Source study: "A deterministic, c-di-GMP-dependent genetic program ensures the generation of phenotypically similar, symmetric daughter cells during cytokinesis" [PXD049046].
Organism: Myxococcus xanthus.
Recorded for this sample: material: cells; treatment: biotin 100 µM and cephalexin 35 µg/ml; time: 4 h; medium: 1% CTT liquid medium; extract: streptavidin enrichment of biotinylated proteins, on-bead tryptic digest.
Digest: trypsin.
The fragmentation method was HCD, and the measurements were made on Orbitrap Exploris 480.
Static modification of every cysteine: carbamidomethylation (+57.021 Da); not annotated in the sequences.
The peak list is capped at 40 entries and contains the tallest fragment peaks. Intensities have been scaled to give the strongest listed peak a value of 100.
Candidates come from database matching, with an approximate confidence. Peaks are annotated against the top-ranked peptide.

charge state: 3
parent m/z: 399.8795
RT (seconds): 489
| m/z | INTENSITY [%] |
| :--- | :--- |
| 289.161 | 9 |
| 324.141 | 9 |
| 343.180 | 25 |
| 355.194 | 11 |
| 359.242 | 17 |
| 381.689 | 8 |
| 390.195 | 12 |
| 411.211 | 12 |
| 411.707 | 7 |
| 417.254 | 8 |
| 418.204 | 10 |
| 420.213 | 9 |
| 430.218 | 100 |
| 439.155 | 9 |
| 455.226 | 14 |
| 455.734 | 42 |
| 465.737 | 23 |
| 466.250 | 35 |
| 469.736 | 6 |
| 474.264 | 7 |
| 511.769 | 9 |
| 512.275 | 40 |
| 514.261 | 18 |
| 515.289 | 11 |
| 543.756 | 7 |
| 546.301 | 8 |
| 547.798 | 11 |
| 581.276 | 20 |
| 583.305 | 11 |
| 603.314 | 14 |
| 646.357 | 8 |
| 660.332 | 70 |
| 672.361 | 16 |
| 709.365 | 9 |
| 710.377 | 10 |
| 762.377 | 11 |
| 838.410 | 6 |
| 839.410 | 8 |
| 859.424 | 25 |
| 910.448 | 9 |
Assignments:
289.161  y3
381.689  y7²⁺
418.204  y4
430.218  y8²⁺
465.737  y9²⁺
514.261  y10²⁺
546.301  y5
762.377  y7
859.424  y8
What it could be: {"AVPAPSEKEGGR": "confident"}
Modified residues: none | Elemental formula: C50H84N16O18 | Calculated mass: 1196.6149 Da | Precursor mass error: +1.4 ppm | Bond coverage: 7 of 11 | Observed mass: 1196.617 Da
Further peaks fit a co-eluting peptide: HGEDLAR, 2+, precursor 399.20. Ions: y3 359.242, b4 439.155, y4 474.264, y6 660.332